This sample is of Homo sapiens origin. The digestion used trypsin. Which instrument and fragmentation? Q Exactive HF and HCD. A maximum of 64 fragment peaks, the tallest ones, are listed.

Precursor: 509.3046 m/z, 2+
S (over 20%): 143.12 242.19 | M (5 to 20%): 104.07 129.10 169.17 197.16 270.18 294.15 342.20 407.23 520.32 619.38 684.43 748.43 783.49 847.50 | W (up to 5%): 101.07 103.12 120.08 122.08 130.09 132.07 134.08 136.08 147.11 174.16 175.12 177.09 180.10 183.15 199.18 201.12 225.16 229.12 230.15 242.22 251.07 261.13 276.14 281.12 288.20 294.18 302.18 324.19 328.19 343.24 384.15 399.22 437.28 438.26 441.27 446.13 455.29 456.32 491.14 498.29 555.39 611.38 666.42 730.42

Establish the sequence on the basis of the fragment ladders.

For precursor m/z 509.3046 and charge 2+: neutral mass 1016.595 Da.

In the y series, reading runs from the C-terminus and begins at water plus a proton (19.018):
y1 147.11: +128.09 = K
y2 294.15: +147.04 = M(+15.99)
y3 407.23: +113.08 = L/I
y4 520.32: +113.09 = L/I
y5 619.38: +99.06 = V
y6 748.43: +129.05 = E
y7 847.50: +99.07 = V
Step from the final y ion to the whole peptide (MH+): 170.10 = L/I with the terminal +57.02

b ions, from the N-terminus, starting at a proton (1.007):
b2 270.18: +269.17 = a mass that would fit L/I + R
b3 399.22: +129.04 = E
b4 498.29: +99.07 = V
b5 611.38: +113.09 = L/I
Interval from the last b ion to the full peptide (MH+ less H2O): 388.21 = an unread stretch

The matched peptide is (cam)-IVEVLLM(ox)K, calculated mass 1016.594 Da. The masses do not tell L from I, so that choice is not read from the ladders.

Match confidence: probable
Peaks accounted for:
| m/z | ion |
|---|---|
| 129.10 | y(1)-H2O |
| 130.09 | y(1)-NH3 |
| 143.12 | a(1) |
| 147.11 | y(1) |
| 201.12 | int VE-CO |
| 229.12 | int VE |
| 230.15 | y(2)-CH4SO |
| 242.19 | a(2) |
| 261.13 | int LM(ox) |
| 270.18 | b(2) |
| 276.14 | y(2)-H2O |
| 294.15 | y(2) |
| 324.19 | int EVL-H2O |
| 328.19 | int VEV |
| 342.20 | int EVL |
| 399.22 | b(3) |
| 407.23 | y(3) |
| 441.27 | int VEVL |
| 455.29 | int EVLL |
| 498.29 | b(4) |
| 520.32 | y(4) |
| 555.39 | y(5)-CH4SO |
| 611.38 | b(5) |
| 619.38 | y(5) |
| 684.43 | y(6)-CH4SO |
| 730.42 | y(6)-H2O |
| 748.43 | y(6) |
| 783.49 | y(7)-CH4SO |
| 847.50 | y(7) |